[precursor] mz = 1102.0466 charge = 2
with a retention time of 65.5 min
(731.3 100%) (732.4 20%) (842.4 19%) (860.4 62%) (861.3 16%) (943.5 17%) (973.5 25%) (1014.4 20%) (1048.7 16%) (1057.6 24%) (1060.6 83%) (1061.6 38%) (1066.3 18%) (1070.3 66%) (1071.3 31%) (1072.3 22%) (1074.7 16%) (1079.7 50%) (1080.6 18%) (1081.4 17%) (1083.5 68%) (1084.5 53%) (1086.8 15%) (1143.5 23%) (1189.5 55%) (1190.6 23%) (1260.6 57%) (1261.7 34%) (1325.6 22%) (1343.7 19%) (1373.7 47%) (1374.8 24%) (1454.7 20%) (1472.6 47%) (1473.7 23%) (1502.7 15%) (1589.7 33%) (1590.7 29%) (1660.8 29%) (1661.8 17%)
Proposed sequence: APNM(+15.99)IASELAESIEPSGEITK
P(correct): 99%
PTMs: oxidation on M4; Calculated monoisotopic mass: 2202.0726 Da; Matched intensity: 71%; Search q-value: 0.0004; Source protein: Arginine--tRNA ligase (argS, Q189Q7); Location: 53-73; Neutral mass: 2202.079 Da; Order not fixed by the main ion series: A1-I5, P15-K21
Annotated peaks: 731.3 = y(7); 860.4 = y(8); 973.5 = y(9); 1060.6 = y(10); 1189.5 = y(11); 1260.6 = y(12); 1373.7 = y(13); 1502.7 = y(14); 1589.7 = y(15); 1660.8 = y(16); 943.5 = b(9); 1014.4 = b(10); 1143.5 = b(11); 1343.7 = b(13); 1472.6 = b(14); 842.4 = y(8)-H2O; 1057.6 = y(20)-H2O²⁺; 1325.6 = b(13)-H2O; 1454.7 = b(14)-H2O; 732.4 = y(7) iso1; 861.3 = y(8) iso1; 1061.6 = y(10) iso1; 1190.6 = y(11) iso1; 1261.7 = y(12) iso1; 1374.8 = y(13) iso1; 1473.7 = b(14) iso1; 1590.7 = y(15) iso1; 1661.8 = y(16) iso1

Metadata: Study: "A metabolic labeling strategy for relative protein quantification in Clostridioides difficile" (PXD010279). The sample was sourced from Clostridioides difficile 630. The sample: strain: 630Δerm; material: cells; extract: cytosolic protein fraction; medium: brain heart infusion (BHI) complex medium; time: early stationary phase; internal standard: 15N-labelled cells grown on 15N-CDCM. Peptides were generated by digestion with trypsin. The fragmentation method was CID, and the measurements were made on LTQ Orbitrap Velos. Expect fragment mass errors of up to 0.5 m/z.